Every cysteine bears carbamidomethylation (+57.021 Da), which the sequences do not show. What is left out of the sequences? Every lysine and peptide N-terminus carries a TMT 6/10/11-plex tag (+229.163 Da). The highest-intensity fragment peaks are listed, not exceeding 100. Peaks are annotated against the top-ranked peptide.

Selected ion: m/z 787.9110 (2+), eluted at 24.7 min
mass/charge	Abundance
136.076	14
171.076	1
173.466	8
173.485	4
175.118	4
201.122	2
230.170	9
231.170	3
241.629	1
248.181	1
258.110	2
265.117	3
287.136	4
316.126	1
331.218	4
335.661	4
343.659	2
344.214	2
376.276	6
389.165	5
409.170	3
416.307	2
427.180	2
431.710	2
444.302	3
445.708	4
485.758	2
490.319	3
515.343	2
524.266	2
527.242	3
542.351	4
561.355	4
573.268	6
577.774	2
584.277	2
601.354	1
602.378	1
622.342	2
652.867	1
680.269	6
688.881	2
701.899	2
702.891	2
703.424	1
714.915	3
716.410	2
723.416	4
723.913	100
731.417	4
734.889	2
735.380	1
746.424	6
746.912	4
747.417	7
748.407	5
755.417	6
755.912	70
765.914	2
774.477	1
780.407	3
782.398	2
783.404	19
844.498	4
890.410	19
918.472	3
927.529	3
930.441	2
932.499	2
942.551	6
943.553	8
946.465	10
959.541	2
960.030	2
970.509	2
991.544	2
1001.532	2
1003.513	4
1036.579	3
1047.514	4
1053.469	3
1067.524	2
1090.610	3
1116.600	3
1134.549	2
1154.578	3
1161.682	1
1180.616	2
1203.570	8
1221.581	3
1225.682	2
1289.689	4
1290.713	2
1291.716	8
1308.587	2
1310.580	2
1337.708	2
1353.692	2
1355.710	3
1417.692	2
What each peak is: 175.118 -> y1 +R, 584.277 -> y4 +YVM[Oxidation], 331.218 -> b1 +T, 444.302 -> b2 +I, 515.343 -> b3 +A, 602.378 -> b4 +S, 731.417 -> b5 +E, 844.498 -> b6 +L, 991.544 -> b7 +M[Oxidation], 1154.578 -> b8 +Y, 780.407 -> y6-CH4SO, 1067.524 -> y9-CH4SO, 416.307 -> a2, 703.424 -> a5, 755.912 -> precursor-CH4SO++, 136.076 -> immonium Y, 230.170 -> whole tag
Assignment: TIASELM[Oxidation]YVM[Oxidation]R
P(correct): 0.90
Modifications: oxidation on M7 and oxidation on M10
Formula: C65[13C]4H116N15[15N]O21S2
Monoisotopic mass: 1573.8047 Da
Matched intensity: 25%
Protein match: 1,3-beta-glucan synthase (CHLRE_13g574900v5, A0A2K3CZX6)
Location: 2936-2946
Protein's organism: Chlamydomonas reinhardtii
Precursor neutral mass: 1573.807 Da
Order not fixed by the main ion series: V9-M10

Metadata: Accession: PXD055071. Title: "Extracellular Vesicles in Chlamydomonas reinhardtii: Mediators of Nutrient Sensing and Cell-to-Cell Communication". Sample organism: Chlamydomonas reinhardtii. Experimental condition: material: extracellular vesicles from culture medium. Protein digestion was performed with trypsin. Precursors were fragmented using HCD; instrument: Orbitrap Fusion.